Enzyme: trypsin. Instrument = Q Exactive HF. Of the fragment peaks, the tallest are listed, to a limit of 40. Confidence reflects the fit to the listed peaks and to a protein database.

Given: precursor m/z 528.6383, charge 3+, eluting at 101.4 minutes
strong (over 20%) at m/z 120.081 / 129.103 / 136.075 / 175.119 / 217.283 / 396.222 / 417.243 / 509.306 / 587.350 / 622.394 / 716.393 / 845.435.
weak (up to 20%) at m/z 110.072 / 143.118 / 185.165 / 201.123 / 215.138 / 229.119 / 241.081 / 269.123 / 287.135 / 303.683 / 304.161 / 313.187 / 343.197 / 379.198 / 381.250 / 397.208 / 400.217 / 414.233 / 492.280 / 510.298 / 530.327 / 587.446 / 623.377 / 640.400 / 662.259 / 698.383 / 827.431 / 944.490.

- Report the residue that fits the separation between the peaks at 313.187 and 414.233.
  Spacing 101.046 -> threonine (T), residue mass 101.048.

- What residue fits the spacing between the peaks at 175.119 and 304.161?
  The distance between the peaks is 129.042, which fits the residue mass of glutamate (E), 129.043.

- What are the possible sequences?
  QAITLLVEEGILER
Chance of being right: 0.99

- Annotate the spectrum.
  175.119: y1
304.161: y2
417.243: y3
530.327: y4
587.350: y5
716.393: y6
845.435: y7
313.187: b3
414.233: b4
640.400: b6
287.135: y2-17
400.217: y3-17
698.383: y6-18
827.431: y7-18
396.222: b4-18
397.208: b4-17
509.306: b5-18
622.394: b6-18
623.377: b6-17
201.123: internal-VE-28
215.138: internal-IT
229.119: internal-VE

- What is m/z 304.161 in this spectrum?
  That peak, m/z 304.161, is y2: the last 2 residues (ER), charge 1+.

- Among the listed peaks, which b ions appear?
  b3, b4 and b6.

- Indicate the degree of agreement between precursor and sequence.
  The theoretical value, m/z 528.6383, yields a relative error of 0.0 ppm.

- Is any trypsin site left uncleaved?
  Zero missed sites.